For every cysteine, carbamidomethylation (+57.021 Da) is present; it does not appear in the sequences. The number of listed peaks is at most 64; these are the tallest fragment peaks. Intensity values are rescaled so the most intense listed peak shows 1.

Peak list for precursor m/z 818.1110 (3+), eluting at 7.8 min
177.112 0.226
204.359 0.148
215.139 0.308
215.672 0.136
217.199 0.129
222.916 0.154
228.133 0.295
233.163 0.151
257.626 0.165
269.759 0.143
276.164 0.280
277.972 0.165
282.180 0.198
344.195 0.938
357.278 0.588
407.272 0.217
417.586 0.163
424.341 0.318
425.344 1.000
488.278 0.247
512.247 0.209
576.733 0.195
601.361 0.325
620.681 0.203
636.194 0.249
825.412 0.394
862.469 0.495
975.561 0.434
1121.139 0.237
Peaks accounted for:
488.278	y4
601.361	y5 +L
862.469	y7 +NF
975.561	y8 +L
215.139	b2 +LT
344.195	b3-H2O
Hits:
1. LTFITLTPM(ox)LDSQLNFLNNLK	45%
2. ITFITLTPM(ox)LDSQLNFLNNLK	45%
Mass alone cannot separate the I and L versions.
Measured neutral mass: 2451.311 Da

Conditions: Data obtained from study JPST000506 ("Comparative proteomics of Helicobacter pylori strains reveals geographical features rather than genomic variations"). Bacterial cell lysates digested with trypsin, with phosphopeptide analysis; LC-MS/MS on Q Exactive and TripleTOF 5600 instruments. Proteins were cut into peptides with trypsin.